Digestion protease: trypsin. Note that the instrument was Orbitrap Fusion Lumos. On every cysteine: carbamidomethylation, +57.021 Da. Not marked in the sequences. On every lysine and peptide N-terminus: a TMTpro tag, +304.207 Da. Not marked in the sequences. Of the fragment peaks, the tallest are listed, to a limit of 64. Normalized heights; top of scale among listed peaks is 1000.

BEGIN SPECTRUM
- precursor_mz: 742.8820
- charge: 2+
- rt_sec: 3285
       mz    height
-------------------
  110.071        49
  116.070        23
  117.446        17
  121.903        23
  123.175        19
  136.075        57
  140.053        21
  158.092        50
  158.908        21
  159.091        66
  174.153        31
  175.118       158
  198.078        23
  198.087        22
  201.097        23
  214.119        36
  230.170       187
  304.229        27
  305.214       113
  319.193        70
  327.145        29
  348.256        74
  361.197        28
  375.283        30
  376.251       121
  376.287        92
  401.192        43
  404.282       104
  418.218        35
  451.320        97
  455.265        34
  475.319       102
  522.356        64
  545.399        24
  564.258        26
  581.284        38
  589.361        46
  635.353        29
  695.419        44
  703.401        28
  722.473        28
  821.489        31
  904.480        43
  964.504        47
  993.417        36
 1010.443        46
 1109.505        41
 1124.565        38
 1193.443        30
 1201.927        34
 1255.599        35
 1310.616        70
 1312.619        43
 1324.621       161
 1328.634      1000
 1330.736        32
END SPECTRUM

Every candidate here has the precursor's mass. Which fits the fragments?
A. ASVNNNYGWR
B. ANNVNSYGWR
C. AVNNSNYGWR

It's C: AVNNSNYGWR.

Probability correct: 99%
Matched peaks:
| m/z | ion |
|---|---|
| 175.118 | y1 |
| 376.251 | b1 |
| 305.214 | intact tag |
| 475.319 | b2 |
| 348.256 | a1 |
| 159.091 | W immonium |
| 136.075 | Y immonium |
| 158.092 | y1-NH3 |
| 1010.443 | y8 |
| 589.361 | b3 |
| 401.192 | y3-NH3 |
| 904.480 | b6 |
| 1109.505 | y9 |
| 1124.565 | b8 |
| 581.284 | y4 |
| 993.417 | y8-NH3 |
| 418.218 | y3 |
| 361.197 | y2 |
| 703.401 | b4 |
| 564.258 | y4-NH3 |